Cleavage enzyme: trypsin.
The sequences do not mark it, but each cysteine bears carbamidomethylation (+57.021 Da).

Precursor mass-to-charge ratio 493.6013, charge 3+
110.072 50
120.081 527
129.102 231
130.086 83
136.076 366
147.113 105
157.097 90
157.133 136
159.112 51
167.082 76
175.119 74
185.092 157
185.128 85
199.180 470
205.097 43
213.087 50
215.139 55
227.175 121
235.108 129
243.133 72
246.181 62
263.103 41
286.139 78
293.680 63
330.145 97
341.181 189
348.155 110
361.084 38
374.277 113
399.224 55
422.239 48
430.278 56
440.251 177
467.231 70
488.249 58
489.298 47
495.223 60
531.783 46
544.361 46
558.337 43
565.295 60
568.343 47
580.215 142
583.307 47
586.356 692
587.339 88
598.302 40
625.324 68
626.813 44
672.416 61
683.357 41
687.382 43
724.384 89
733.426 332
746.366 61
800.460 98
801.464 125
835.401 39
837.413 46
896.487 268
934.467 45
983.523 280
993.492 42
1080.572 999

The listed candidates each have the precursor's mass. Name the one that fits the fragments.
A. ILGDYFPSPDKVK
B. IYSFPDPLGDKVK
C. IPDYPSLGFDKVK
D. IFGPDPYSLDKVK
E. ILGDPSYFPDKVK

The answer is E. Per candidate, the matched b and y ions number 12 for A, 5 for B, 5 for C, 5 for D and 17 for E.

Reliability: confident
Ions assigned: 120.08 [Imm-F], 129.10 [y1-H2O], 130.09 [y1-NH3], 136.08 [Imm-Y], 147.11 [y1], 157.10 [int(PS-CO)], 167.08 [int(PS-H2O)], 185.09 [int(PS)], 199.18 [a2], 213.09 [int(DP)], 227.18 [b2], 246.18 [y2], 286.14 [int(LGD)], 293.68 [y5 2+], 330.15 [int(PSY-H2O)], 341.18 [int(PDK)], 348.16 [int(PSY)], 374.28 [y3], 399.22 [b4], 440.25 [int(PDKV)], 488.25 [int(FPDK)], 489.30 [y4], 495.22 [int(PSYF)], 531.78 [y9-H2O 2+], 565.30 [b6-H2O], 568.34 [y5-H2O], 583.31 [b6], 586.36 [y5], 598.30 [y10 2+], 626.81 [y11 2+], 683.36 [y12 2+], 733.43 [y6], 746.37 [b7], 896.49 [y7], 983.52 [y8], 1080.57 [y9]